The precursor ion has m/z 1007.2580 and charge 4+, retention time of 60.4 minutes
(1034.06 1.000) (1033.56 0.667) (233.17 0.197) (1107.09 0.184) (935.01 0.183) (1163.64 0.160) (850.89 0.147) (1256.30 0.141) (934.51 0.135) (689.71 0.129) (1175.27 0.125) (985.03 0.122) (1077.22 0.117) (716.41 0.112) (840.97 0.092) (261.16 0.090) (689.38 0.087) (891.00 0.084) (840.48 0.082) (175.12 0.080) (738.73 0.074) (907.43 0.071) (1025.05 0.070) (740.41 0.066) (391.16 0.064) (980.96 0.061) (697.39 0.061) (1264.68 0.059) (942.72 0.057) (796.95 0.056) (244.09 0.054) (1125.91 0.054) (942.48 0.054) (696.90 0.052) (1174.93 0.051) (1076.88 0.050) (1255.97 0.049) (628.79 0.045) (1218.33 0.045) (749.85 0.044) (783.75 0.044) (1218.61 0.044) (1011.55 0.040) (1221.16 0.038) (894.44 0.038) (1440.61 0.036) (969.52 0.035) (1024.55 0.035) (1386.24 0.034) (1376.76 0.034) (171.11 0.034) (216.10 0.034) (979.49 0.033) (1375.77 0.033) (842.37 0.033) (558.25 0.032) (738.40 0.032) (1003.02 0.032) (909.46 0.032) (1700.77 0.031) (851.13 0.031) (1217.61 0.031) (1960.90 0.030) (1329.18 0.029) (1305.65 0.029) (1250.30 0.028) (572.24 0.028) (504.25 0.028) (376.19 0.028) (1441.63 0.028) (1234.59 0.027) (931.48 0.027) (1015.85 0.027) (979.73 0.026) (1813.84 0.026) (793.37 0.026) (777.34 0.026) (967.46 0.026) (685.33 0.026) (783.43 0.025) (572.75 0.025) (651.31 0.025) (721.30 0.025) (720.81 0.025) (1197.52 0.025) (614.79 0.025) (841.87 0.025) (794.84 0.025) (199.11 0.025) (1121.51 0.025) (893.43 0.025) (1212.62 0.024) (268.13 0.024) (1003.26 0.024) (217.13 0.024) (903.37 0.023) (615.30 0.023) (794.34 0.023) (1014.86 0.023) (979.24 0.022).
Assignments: nothing assigned
Rank 1: no peptide assigned
Observed mass: 4025.003 Da

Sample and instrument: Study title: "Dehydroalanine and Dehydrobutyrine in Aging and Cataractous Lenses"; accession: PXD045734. Taxon: Homo sapiens. Sample conditions: material: lens fiber cells; extract: urea-insoluble fraction; lens region: inner nucleus. Enzyme: trypsin. Mass spectrometer Q Exactive, fragmentation HCD.